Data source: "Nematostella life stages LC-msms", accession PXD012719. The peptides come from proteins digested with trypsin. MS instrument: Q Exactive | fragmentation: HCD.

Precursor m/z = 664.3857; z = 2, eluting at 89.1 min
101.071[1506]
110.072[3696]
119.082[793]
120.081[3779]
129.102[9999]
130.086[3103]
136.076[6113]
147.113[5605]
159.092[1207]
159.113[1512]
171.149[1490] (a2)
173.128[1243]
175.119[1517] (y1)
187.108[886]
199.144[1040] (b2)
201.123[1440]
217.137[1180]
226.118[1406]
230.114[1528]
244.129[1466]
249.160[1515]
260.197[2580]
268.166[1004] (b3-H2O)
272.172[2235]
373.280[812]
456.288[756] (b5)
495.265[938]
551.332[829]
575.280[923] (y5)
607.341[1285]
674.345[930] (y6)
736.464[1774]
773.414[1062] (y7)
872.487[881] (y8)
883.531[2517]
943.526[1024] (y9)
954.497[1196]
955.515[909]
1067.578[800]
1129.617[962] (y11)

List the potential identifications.
VVSVAVVVGDEVR
Confidence in the match: 95%
Further peaks fit a co-eluting peptide: LSDKFYSILIK (2+, m/z 663.89): y1 147.113, b2 201.123, y2 260.197, y3 373.280, y6 736.464, y7 883.531, b8 954.497, b9 1067.578